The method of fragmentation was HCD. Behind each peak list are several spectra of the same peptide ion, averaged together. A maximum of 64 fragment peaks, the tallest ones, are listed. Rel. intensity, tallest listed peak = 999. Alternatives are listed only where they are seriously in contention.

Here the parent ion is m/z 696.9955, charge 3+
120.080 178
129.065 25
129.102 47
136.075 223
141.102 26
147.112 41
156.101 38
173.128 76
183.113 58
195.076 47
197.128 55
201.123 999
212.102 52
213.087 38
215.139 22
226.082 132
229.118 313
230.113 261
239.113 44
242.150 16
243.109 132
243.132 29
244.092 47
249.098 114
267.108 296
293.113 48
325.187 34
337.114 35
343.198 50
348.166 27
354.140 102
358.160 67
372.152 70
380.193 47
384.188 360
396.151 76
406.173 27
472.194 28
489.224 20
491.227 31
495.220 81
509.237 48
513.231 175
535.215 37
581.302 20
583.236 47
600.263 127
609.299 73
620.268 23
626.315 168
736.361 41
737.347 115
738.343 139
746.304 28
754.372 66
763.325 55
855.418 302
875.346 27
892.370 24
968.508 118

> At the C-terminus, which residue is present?
Valine [V].

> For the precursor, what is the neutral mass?
Mass (neutral) 2087.965 Da, computed as (m/z − 1.00728) × 3.

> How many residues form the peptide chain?
A total of 17 residues.

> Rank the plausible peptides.
DIENQYETQITQIEHEV
Confidence: confident, 99%

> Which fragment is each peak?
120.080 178 ?
129.065 25 ?
129.102 47 ?
136.075 223 immonium Y
141.102 26 ?
147.112 41 ?
156.101 38 ?
173.128 76 ?
183.113 58 ?
195.076 47 ?
197.128 55 int IT-H2O
201.123 999 a2+
212.102 52 int TQ-H2O
213.087 38 ?
215.139 22 int IT
226.082 132 int EN-H2O
229.118 313 b2+
230.113 261 int TQ
239.113 44 int EH-CO
242.150 16 int QI
243.109 132 int NQ
243.132 29 int IE
244.092 47 int EN
249.098 114 int EH-H2O
267.108 296 int EH
293.113 48 int YE
325.187 34 int TQI-H2O
337.114 35 ?
343.198 50 int TQI
348.166 27 ?
354.140 102 int ENQ-H2O
358.160 67 b3+
372.152 70 int ENQ
380.193 47 int IEH
384.188 360 y3+
396.151 76 int EHE
406.173 27 int NQY
472.194 28 ?
489.224 20 ?
491.227 31 ?
495.220 81 y4-H2O+
509.237 48 int IEHE
513.231 175 y4+
535.215 37 int ENQY
581.302 20 ?
583.236 47 b5-NH3+
600.263 127 b5+
609.299 73 ?
620.268 23 ?
626.315 168 y5+
736.361 41 y6-H2O+
737.347 115 y6-NH3+
738.343 139 ?
746.304 28 b6-NH3+
754.372 66 y6+
763.325 55 b6+
855.418 302 y7+
875.346 27 b7-NH3+
892.370 24 b7+
968.508 118 y8+